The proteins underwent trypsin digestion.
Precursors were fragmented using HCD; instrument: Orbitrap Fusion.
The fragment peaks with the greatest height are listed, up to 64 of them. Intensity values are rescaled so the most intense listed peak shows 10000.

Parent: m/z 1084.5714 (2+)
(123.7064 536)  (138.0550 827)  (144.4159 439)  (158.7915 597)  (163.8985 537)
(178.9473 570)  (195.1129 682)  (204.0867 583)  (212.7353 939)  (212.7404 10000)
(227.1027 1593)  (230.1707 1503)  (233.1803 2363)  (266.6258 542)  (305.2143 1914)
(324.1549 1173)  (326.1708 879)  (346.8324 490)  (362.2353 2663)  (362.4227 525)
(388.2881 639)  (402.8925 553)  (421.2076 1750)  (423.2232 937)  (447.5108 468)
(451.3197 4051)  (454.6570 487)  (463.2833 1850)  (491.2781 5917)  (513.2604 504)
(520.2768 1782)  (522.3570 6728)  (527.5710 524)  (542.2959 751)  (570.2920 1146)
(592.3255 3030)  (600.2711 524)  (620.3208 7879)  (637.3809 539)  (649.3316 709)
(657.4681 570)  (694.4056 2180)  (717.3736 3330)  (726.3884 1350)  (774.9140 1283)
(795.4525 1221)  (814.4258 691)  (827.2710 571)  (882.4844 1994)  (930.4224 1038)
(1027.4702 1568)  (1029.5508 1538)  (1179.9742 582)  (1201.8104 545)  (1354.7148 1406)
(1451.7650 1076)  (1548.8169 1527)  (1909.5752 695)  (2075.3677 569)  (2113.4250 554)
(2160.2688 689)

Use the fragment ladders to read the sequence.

The precursor has m/z 1084.5714 and charge 2+, which gives a neutral mass of 2167.128 Da.

y ladder as read from the C-terminus, with water plus a proton (19.018) as the base:
y1 451.3197: +432.3019 = K(+304.21)
y2 522.3570: +71.0373 = A
y3 637.3809: +115.0239 = D
y4 694.4056: +57.0247 = G
y5 795.4525: +101.0469 = T
y6 882.4844: +87.0319 = S
y7 1029.5508: +147.0664 = F
y(n) 1354.7148: +325.1640 = residues left unassigned
y(n) 1451.7650: +97.0502 = P
y(n) 1548.8169: +97.0519 = P
From: last y ion; to: whole peptide (MH+); difference: 619.32 = a gap consistent with E + W, after taking off the terminal +304.21

b series read N-terminus first; origin at a proton (1.007):
b1 362.2353: +361.2280 = G with the terminal +304.21
b2 491.2781: +129.0428 = E
b3 620.3208: +129.0427 = E
b4 717.3736: +97.0528 = P
b5 814.4258: +97.0522 = P

What the steps support is (+304.21)-GEEPP{325.1640}FSTGDAK(+304.21); they leave the rest open.

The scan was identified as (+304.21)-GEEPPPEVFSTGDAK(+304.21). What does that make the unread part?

PEV accounts for the 325.1640 gap (calc. 325.164).
Total: 2167.129 Da calculated, 2167.128 Da from the precursor.

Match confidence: very strong
Peak labels: internal PP at 195.1129, internal EP at 227.1027, whole tag at 305.2143, internal EPP at 324.1549, internal PEV at 326.1708, b1 at 362.2353, internal EPPP at 421.2076, internal PPEV at 423.2232, y1 at 451.3197, a2 at 463.2833, b2 at 491.2781, internal PPPEV at 520.2768, y2 at 522.3570, internal PPEVF at 570.2920, a3 at 592.3255, b3 at 620.3208, y3 at 637.3809, y4 at 694.4056, b4 at 717.3736, y11++ at 726.3884, y12++ at 774.9140, y5 at 795.4525, b5 at 814.4258, y6 at 882.4844, y7 at 1029.5508, y10 at 1354.7148, y11 at 1451.7650, y12 at 1548.8169